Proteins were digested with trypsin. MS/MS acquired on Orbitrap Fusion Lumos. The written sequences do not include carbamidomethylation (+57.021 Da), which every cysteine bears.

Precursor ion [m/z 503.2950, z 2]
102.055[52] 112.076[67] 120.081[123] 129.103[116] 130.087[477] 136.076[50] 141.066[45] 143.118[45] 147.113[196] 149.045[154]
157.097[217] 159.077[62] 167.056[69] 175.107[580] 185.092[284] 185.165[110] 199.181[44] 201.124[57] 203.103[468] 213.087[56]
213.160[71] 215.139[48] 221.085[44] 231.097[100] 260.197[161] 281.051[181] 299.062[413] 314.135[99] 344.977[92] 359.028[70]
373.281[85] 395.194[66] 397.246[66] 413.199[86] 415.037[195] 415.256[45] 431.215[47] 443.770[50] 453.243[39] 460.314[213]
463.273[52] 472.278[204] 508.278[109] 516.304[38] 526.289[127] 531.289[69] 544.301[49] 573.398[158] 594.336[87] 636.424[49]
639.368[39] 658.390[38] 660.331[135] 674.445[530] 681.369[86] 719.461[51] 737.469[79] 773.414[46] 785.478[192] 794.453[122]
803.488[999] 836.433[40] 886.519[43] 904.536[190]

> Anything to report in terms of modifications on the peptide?
No modification to report.

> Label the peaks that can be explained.
E immonium = 102.055, y1-H2O = 129.103, y1-NH3 = 130.087, y1 = 147.113, a2 = 175.107, b2-H2O = 185.092, int. LS = 201.124, b2 = 203.103, int. TE-H2O = 213.087, int. TL = 215.139, int. TE = 231.097, y2 = 260.197, b3-H2O = 314.135, y3 = 373.281, int. TLSL = 415.256, int. ETLS = 431.215, y8-H2O^2 = 443.770, y4 = 460.314, y5 = 573.398, y6 = 674.445, y7-H2O = 785.478, y7 = 803.488, y8-H2O = 886.519, y8 = 904.536

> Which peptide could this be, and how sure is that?
- TTETLSLIK | secure, 99%

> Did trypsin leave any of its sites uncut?
There are none.

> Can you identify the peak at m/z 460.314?
m/z 460.314 corresponds to y4, i.e. the last 4 residues (SLIK), charge 1+.

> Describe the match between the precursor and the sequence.
m/z calculated: 503.2950. Resulting error: +0.1 ppm.

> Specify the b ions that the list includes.
b2.